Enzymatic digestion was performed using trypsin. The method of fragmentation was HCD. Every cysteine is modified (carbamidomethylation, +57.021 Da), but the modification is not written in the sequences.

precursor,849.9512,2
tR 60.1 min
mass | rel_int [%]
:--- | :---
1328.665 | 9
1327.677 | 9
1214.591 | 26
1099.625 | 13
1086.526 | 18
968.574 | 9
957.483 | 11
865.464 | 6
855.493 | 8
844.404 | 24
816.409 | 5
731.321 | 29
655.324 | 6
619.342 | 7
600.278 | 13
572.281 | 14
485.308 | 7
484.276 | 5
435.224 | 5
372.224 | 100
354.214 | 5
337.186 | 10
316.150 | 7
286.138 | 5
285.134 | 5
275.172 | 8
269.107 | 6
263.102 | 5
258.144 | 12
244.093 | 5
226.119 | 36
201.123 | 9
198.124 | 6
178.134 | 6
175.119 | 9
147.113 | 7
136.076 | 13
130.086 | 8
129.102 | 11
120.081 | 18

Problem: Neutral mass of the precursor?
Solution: 1697.888 Da, calculated as (m/z − 1.00728) × 2.

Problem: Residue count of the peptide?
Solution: 14 residues in total.

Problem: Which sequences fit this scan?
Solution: LSDFHMLLEQIPQK (high)

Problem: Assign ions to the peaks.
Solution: immonium F (120.081), y1-H2O (129.102), y1-NH3 (130.086), y1 (147.113), int. PQ-CO (198.124), b2 (201.123), int. PQ (226.119), y2-NH3 (258.144), int. DF (263.102), int. HM (269.107), y2 (275.172), int. FH (285.134), b3 (316.150), y3-H2O (354.214), y3 (372.224), int. LLEQ (484.276), y4 (485.308), a5 (572.281), b5 (600.278), b6 (731.321), a7 (816.409), b7 (844.404), y7 (855.493), b8 (957.483), y8 (968.574), b9 (1086.526), y9 (1099.625), b10 (1214.591), b11 (1327.677)

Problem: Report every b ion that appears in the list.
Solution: b2, b3, b5, b6, b7, b8, b9, b10 and b11.

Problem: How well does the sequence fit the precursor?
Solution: The mass error is +4.0 ppm, as the calculated m/z is 849.9478.

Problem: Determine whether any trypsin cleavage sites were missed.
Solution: Zero.